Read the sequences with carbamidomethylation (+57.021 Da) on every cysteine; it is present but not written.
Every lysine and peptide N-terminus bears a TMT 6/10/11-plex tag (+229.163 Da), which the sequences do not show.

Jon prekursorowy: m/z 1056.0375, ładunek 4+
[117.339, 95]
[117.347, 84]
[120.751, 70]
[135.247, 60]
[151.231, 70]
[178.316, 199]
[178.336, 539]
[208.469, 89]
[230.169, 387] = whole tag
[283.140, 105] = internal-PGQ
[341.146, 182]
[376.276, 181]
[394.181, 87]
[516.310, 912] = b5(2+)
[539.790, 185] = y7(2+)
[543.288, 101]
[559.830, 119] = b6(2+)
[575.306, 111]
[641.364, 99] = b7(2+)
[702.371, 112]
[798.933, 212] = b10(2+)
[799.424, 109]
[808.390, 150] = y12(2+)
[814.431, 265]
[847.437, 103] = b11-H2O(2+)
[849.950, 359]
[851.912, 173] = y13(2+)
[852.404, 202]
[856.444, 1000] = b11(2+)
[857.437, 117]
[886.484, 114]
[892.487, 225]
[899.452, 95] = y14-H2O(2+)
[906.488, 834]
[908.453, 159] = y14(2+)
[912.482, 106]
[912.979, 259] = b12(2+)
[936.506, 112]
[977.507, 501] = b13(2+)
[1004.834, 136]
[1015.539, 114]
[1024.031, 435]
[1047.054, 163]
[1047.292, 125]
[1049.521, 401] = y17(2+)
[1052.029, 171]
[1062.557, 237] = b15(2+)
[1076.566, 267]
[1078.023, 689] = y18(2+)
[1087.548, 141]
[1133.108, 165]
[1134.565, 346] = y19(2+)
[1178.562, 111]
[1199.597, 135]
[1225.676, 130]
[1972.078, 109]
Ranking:
  KISEN[Deamidated]SYSLDDLEIGPGQLSSSTFDSEKNESR (0.85)
Elemental formula: C172[13C]12H293N42[15N]3O67
Mass error: -0.2 ppm
Bond coverage: 13 of 31
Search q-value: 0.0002
Protein's organism: Homo sapiens

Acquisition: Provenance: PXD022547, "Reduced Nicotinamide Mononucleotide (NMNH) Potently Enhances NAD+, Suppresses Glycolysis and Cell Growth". The sample derives from Homo sapiens. Sample details: material: cultured cells. Digestion: trypsin. Spectra from Orbitrap Fusion Lumos, fragmentation method HCD.